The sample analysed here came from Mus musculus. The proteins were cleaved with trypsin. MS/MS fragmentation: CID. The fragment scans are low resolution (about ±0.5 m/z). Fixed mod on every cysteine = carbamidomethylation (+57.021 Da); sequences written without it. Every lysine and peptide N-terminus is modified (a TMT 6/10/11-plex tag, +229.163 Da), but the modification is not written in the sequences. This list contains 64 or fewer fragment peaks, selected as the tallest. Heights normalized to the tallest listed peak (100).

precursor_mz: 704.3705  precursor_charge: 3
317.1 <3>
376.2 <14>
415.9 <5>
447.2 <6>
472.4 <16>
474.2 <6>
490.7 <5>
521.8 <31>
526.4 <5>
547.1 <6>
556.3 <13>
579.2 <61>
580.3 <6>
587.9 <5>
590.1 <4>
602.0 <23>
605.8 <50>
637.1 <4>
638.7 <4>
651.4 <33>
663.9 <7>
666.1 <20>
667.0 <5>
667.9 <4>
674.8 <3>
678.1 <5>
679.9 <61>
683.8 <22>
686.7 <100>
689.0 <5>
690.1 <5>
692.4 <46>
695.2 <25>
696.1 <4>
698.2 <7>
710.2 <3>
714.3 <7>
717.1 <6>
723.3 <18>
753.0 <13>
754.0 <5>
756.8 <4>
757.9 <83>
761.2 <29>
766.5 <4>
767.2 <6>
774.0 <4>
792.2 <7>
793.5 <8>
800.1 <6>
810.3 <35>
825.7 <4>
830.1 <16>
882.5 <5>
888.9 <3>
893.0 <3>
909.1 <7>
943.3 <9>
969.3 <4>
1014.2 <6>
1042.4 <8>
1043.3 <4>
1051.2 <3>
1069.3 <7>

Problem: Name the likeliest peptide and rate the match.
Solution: ALTPAFLVCVGSSPFCR (prob. 99%)

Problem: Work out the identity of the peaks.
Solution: 757.9 [b13-H2O^2+] | 579.2 [y4] | 679.9 [b11^2+] | 810.3 [y7] | 651.4 [b10^2+] | 521.8 [b8^2+] | 602.0 [b9^2+] | 666.1 [y5] | 723.3 [b12^2+] | 830.1 [b6] | 472.4 [b7^2+] | 753.0 [y6] | 943.3 [b7] | 1042.4 [b8] | 909.1 [y8] | 1069.3 [y9] | 792.2 [y7-H2O] | 580.3 [y4 iso1] | 667.0 [y5 iso1] | 754.0 [y6 iso1] | 1043.3 [b8 iso1]

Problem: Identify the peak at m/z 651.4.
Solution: Peak m/z 651.4 -> b10^2+: the first 10 residues (ALTPAFLVCV), charge 2+.

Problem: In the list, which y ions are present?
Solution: y4, y5, y6, y7, y8 and y9.

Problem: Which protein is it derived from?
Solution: Tetratricopeptide repeat protein 4 (Ttc4, Q8R3H9), residues 360 to 376.

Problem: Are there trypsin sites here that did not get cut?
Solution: No missed sites.